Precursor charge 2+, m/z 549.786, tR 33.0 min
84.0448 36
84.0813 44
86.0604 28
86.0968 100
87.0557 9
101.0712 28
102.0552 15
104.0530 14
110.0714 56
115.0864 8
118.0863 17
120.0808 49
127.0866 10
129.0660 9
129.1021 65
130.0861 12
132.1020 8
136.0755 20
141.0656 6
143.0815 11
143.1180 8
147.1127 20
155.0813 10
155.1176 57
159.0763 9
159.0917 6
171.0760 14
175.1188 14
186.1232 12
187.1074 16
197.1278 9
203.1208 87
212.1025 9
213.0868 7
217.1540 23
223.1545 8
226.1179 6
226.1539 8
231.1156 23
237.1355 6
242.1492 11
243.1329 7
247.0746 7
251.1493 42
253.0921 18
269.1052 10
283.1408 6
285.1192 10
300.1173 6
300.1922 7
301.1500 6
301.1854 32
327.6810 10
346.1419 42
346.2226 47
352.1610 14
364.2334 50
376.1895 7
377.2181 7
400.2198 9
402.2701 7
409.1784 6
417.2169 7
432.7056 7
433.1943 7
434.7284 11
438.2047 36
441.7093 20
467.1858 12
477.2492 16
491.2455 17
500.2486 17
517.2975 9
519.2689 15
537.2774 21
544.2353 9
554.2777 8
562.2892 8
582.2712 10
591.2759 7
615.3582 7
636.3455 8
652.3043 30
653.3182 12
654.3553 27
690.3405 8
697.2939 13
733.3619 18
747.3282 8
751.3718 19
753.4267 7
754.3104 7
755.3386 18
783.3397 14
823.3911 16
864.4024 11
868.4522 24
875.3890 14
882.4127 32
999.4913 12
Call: VMDVHDGKVV (prob. 0.99)
Elemental formula: C47H79N13O15S | Explained intensity: 34% | Bonds covered: 9 of 9 | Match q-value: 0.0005 | Measured neutral mass: 1097.557 Da | Termini: one end was not made by the enzyme | Order not shown by the fragments: none
Fragment annotation: 118.0863 y1 +V | 217.1540 y2 +V | 402.2701 y4 +GK | 517.2975 y5 +D | 654.3553 y6 +H | 327.6810 y6(2+) | 753.4267 y7 +V | 377.2181 y7(2+) | 868.4522 y8 +D | 434.7284 y8(2+) | 999.4913 y9 +M | 500.2486 y9(2+) | 231.1156 b2 +VM | 346.1419 b3 +D | 582.2712 b5 +VH | 697.2939 b6 +D | 754.3104 b7 +G | 882.4127 b8 +K | 441.7093 b8(2+) | 491.2455 b9(2+) +V | 636.3455 y6-H2O | 864.4024 b8-H2O | 432.7056 b8-H2O(2+) | 433.1943 b8-NH3(2+) | 203.1208 a2 | 554.2777 a5 | 301.1500 int(DGK) | 352.1610 int(DVH) | 400.2198 int(DGKV) | 467.1858 int(DVHD) | 84.0813 imm. K-NH3 | 104.0530 imm. M | 110.0714 imm. H

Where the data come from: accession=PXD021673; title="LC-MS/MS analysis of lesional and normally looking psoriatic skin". Origin (species): Homo sapiens. Conditions of this sample: material: healthy skin; clinical group: healthy volunteer. The digest was prepared with trypsin. The fragmentation method was HCD, and the measurements were made on Q Exactive.